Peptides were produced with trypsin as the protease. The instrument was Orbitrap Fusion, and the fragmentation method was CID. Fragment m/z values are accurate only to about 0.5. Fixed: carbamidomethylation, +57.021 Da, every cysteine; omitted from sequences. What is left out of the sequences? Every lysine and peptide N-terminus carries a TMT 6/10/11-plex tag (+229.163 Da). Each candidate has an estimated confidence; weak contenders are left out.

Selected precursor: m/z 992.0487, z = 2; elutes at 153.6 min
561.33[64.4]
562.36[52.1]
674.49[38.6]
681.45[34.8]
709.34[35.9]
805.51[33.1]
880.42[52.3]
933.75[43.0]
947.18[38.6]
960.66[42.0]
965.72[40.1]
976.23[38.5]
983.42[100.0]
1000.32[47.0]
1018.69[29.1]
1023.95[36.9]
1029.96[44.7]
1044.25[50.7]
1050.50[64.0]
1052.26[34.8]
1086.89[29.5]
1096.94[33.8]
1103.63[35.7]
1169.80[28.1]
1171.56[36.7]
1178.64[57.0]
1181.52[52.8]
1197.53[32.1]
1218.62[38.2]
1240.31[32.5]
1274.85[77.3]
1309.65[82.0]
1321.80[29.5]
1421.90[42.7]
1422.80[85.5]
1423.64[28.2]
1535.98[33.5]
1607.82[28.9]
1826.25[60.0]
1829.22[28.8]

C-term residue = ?
Lysine, written K.

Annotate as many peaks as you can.
y3 = 561.33 | y4 = 674.49 | b4 = 709.34 | y5 = 805.51 | b6 = 880.42 | y6 = 933.75 | p-18^2+ = 983.42 | b8 = 1050.50 | y8 = 1103.63 | b9 = 1178.64 | y10 = 1274.85 | b10 = 1309.65 | y11 = 1421.90 | b11 = 1422.80 | b11 isotope = 1423.64 | y12 = 1535.98 | b13 = 1607.82

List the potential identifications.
{"AFNFGNGLQMLGQK": 0.99}

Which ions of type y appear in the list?
y3, y4, y5, y6, y8, y10, y11 and y12.

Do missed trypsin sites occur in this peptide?
No missed cleavages.